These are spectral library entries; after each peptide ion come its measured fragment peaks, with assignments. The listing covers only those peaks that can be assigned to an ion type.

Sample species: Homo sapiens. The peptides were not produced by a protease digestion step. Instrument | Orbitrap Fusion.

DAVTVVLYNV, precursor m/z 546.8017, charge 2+
86.097=100 = immonium L/I
118.087=22 = y1
286.141=18 = b3
369.178=17 = b4-18
377.184=10 = y3-18
387.189=15 = b4
395.195=16 = y3
468.247=16 = b5-18
486.260=29 = b5
490.267=11 = y4-18
508.279=10 = y4
567.319=13 = b6-18
585.330=28 = b6
680.401=22 = b7-18
698.413=40 = b7
Confidence: 99%

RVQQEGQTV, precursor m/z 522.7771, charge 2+
84.043=8 = immonium E-18
101.070=4 = immonium Q
102.054=3 = immonium E
112.087=2 = immonium R-17
118.086=7 = y1
201.123=6 = y2-18
219.133=31 = y2
228.181=2 = a2
239.149=2 = b2-17
256.176=6 = b2
321.172=3 = b5^2
349.682=3 = b6^2
356.239=2 = a3
384.235=20 = b3
413.712=4 = b7^2
455.724=5 = b8-17^2
484.298=6 = a4
495.269=3 = b4-17
512.294=22 = b4
613.341=15 = a5
624.310=3 = b5-17
641.336=36 = b5
661.315=3 = y6
670.364=3 = a6
681.335=2 = b6-17
698.358=33 = b6
798.421=27 = a7
809.393=3 = b7-17
826.417=96 = b7
899.471=5 = a8
909.455=21 = b8-18
927.466=100 = b8
1044.544=62 = precursor
Confidence: 99%

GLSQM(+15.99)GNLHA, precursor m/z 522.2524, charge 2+
86.096=8 = immonium L/I
110.071=7 = immonium H
143.118=9 = a2
171.113=3 = b2
227.114=5 = y2
340.197=2 = y3
511.262=6 = y5
658.297=5 = y6
809.394=2 = y8-64
873.391=23 = y8
1043.493=100 = precursor
Confidence: 99%